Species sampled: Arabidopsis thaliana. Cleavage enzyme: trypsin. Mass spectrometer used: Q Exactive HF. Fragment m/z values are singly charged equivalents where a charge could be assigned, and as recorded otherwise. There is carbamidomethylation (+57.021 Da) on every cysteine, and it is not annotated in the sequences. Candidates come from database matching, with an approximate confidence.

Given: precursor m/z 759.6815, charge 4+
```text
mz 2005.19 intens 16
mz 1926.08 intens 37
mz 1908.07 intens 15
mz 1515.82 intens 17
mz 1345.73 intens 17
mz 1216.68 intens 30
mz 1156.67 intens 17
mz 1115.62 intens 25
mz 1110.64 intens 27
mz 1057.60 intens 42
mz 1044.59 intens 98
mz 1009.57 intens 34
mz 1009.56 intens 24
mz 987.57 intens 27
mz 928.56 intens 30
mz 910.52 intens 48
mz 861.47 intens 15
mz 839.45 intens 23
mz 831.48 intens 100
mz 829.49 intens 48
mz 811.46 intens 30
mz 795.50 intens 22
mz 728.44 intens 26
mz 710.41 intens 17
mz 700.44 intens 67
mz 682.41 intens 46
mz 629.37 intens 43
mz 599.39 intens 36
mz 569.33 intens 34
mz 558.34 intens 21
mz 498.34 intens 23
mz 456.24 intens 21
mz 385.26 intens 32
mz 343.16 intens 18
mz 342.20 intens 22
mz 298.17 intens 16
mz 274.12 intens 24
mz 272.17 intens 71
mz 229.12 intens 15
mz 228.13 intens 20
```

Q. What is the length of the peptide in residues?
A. A total of 29 residues.

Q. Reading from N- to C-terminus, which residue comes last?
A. R (arginine).

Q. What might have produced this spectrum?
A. VQDLLLLDVTPLSLGLETAGGVMTTLIPR
Est. probability: 0.99
Runners-up: nothing close

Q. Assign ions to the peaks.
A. b2 = 228.13; int DL = 229.12; y2 = 272.17; int VTP = 298.17; y6-17(2+) = 342.20; b3 = 343.16; y3 = 385.26; b4 = 456.24; y4 = 498.34; b5 = 569.33; y5 = 599.39; b6 = 682.41; y6 = 700.44; b7 = 795.50; y7 = 831.48; b8 = 910.52; y9 = 987.57; y10 = 1044.59; b10 = 1110.64; y11 = 1115.62; y12 = 1216.68; y13 = 1345.73; y15 = 1515.82; y19-18 = 1908.07; y19 = 1926.08

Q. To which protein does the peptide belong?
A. Heat shock 70 kDa protein 1 (HSP70-1, P22953), residues 394 to 422.

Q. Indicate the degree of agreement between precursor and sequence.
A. Calculated m/z 759.6820 implies an error of -0.6 ppm.

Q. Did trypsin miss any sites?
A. None present.

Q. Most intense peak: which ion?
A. The peak at m/z 831.48 is y7: the last 7 residues (MTTLIPR), charge 1+.